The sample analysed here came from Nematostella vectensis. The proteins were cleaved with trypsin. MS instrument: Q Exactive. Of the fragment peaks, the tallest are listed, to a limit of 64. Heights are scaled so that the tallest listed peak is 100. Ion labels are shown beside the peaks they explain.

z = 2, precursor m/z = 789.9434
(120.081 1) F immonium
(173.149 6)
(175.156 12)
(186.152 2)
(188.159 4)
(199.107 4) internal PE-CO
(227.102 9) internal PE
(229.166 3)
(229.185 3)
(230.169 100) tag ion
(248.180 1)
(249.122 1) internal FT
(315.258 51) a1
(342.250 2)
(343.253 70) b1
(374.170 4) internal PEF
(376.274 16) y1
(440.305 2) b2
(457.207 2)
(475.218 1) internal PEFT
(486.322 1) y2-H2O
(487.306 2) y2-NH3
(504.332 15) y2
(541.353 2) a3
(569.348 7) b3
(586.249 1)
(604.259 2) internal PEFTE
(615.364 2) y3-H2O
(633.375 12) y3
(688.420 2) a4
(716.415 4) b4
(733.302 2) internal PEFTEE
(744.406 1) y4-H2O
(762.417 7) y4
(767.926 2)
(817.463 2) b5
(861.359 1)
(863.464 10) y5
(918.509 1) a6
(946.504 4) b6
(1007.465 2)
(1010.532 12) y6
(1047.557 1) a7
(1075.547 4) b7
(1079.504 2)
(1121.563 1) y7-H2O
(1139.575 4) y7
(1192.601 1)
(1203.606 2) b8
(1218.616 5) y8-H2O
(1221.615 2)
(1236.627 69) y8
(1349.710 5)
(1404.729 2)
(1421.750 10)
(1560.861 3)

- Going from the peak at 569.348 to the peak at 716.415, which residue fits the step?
  Delta = 147.067; match: phenylalanine (F) (residue mass 147.068).

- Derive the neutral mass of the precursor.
  1577.872 Da, where the mass equals 2 times (m/z − 1.00728).

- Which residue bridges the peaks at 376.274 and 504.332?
  The residue matching the gap of 128.058 is glutamine (Q), residue mass 128.059.

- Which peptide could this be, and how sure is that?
  [TMT6plex]-LPEFTEEQK[TMT6plex], 99%

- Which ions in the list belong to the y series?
  y1, y2, y3, y4, y5, y6, y7 and y8.